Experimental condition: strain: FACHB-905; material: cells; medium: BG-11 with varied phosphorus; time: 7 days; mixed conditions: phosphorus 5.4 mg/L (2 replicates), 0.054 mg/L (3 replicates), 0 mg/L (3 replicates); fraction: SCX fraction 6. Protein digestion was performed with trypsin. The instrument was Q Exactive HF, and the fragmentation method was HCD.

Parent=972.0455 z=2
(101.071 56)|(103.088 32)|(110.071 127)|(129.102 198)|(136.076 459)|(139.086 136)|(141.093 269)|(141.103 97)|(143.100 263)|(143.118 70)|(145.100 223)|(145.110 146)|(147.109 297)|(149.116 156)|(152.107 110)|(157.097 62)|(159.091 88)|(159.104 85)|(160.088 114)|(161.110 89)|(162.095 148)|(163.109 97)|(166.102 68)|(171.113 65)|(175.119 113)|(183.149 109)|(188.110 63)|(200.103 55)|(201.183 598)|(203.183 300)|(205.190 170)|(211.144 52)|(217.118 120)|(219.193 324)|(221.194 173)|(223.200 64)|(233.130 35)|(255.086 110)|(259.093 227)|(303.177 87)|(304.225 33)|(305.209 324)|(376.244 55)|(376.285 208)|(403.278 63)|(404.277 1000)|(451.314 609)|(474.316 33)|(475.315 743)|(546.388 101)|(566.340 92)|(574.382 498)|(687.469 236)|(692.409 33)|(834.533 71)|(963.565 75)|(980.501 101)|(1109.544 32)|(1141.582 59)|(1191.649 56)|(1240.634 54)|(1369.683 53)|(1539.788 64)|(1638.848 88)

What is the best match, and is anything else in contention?
[iTRAQ8plex]-VAVLFEGGNWDK[iTRAQ8plex] - 99%

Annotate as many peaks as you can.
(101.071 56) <unknown>|(103.088 32) <unknown>|(110.071 127) <unknown>|(129.102 198) <unknown>|(136.076 459) <unknown>|(139.086 136) <unknown>|(141.093 269) <unknown>|(141.103 97) <unknown>|(143.100 263) <unknown>|(143.118 70) <unknown>|(145.100 223) <unknown>|(145.110 146) <unknown>|(147.109 297) <unknown>|(149.116 156) <unknown>|(152.107 110) <unknown>|(157.097 62) <unknown>|(159.091 88) <imm W>|(159.104 85) <unknown>|(160.088 114) <unknown>|(161.110 89) <unknown>|(162.095 148) <unknown>|(163.109 97) <unknown>|(166.102 68) <unknown>|(171.113 65) <unknown>|(175.119 113) <unknown>|(183.149 109) <unknown>|(188.110 63) <unknown>|(200.103 55) <unknown>|(201.183 598) <unknown>|(203.183 300) <unknown>|(205.190 170) <unknown>|(211.144 52) <unknown>|(217.118 120) <unknown>|(219.193 324) <unknown>|(221.194 173) <unknown>|(223.200 64) <unknown>|(233.130 35) <unknown>|(255.086 110) <unknown>|(259.093 227) <unknown>|(303.177 87) <unknown>|(304.225 33) <unknown>|(305.209 324) <intact tag>|(376.244 55) <unknown>|(376.285 208) <a1>|(403.278 63) <unknown>|(404.277 1000) <b1>|(451.314 609) <y1>|(474.316 33) <unknown>|(475.315 743) <b2>|(546.388 101) <a3>|(566.340 92) <y2>|(574.382 498) <b3>|(687.469 236) <b4>|(692.409 33) <unknown>|(834.533 71) <b5>|(963.565 75) <b6>|(980.501 101) <y6>|(1109.544 32) <y7>|(1141.582 59) <unknown>|(1191.649 56) <b9>|(1240.634 54) <unknown>|(1369.683 53) <y9>|(1539.788 64) <y11>|(1638.848 88) <unknown>

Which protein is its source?
DUF3252 domain-containing protein (MAE_61760, B0JKE4), residues 32 to 43.

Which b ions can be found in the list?
b1, b2, b3, b4, b5, b6 and b9.